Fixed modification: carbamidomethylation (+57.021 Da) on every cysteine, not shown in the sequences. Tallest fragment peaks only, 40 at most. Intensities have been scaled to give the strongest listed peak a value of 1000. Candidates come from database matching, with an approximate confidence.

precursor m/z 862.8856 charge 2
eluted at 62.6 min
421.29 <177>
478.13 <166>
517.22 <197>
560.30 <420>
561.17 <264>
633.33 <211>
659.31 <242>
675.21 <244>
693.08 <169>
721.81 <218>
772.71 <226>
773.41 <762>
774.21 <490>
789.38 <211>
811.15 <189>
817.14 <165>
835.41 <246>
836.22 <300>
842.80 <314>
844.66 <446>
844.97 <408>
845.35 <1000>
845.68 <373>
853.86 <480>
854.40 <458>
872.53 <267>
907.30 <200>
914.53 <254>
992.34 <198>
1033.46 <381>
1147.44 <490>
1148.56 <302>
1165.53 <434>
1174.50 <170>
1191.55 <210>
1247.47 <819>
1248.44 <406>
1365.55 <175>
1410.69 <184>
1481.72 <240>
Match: EGAGYGGTCVNVGCVPK, probability 99%
Precursor error: -5.3 ppm | Share of listed intensity explained: 53% | Cleavages seen: 8 of 16 | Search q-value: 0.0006 | Protein's organism: Prymnesium parvum | Order taken from the database: E1-G4, G6-T8, G13-V15, P16-K17
Ions assigned:
m/z 478.13: b5
m/z 517.22: b6-H2O
m/z 560.30: y5
m/z 659.31: y6
m/z 675.21: b8-H2O
m/z 693.08: b8
m/z 773.41: y7
m/z 774.21: y7 M+1
m/z 789.38: y16-H2O 2+
m/z 835.41: b9-H2O
m/z 853.86: p-H2O 2+
m/z 872.53: y8
m/z 1147.44: b12-H2O
m/z 1148.56: b12-H2O M+1
m/z 1165.53: b12
m/z 1247.47: y12
m/z 1248.44: y12 M+1
m/z 1365.55: b14-NH3
m/z 1410.69: y13
m/z 1481.72: b15

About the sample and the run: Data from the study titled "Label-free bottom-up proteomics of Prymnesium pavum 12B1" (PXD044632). The biological source of the sample is Prymnesium parvum. Conditions of this sample: strain: 12B1; material: lyophilized cell pellet; extract: tryptic peptides (urea/SDS lysate). Protein cleavage by trypsin. Peptides were fragmented with CID and the spectra were recorded on Orbitrap Fusion. Fragments were measured at unit resolution, so match them within 0.5 m/z.